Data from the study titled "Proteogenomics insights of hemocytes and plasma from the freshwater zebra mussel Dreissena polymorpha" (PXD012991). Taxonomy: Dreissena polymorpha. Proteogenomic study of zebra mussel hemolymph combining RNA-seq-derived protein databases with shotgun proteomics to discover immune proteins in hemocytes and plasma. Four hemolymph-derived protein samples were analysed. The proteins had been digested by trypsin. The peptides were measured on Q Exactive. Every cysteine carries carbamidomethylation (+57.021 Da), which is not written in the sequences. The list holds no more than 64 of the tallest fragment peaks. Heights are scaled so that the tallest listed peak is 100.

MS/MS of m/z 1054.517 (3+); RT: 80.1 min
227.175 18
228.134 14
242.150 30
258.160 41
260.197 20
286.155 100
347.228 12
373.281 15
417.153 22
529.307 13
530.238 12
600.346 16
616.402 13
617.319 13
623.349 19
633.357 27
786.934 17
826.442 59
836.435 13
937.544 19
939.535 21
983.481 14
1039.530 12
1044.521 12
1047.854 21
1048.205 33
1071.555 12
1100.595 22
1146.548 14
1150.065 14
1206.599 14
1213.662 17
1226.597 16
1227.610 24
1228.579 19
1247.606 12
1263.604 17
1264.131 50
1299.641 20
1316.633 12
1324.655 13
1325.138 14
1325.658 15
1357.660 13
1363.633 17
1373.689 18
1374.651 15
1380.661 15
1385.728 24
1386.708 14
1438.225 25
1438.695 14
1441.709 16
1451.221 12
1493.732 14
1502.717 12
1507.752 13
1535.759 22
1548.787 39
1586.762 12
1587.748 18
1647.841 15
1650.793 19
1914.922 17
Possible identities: {"VWVQNQDYTN(deam)QHVYGDLYSSFSGVLLK": 0.40, "VWVQNQDYTNQHVYGDLYSSFSGVLLK via the M+1 peak": 0.20, "VWVQN(deam)QDYTNQHVYGDLYSSFSGVLLK": 0.15, "VWVQNQDYTNQ(deam)HVYGDLYSSFSGVLLK": 0.10}
Precursor neutral mass: 3160.529 Da
Assigned peaks under the best match: 258.16 (a2) | 260.20 (y2) | 286.16 (b2) | 373.28 (y3) | 616.40 (y6) | 937.54 (y9) | 1100.60 (y10) | 1146.55 (y20^2) | 1213.66 (y11) | 1316.63 (y23-NH3^2) | 1325.14 (y23^2) | 1380.66 (y24-NH3^2) | 1385.73 (y13) | 1438.70 (y25^2) | 1548.79 (y14) | 1647.84 (y15)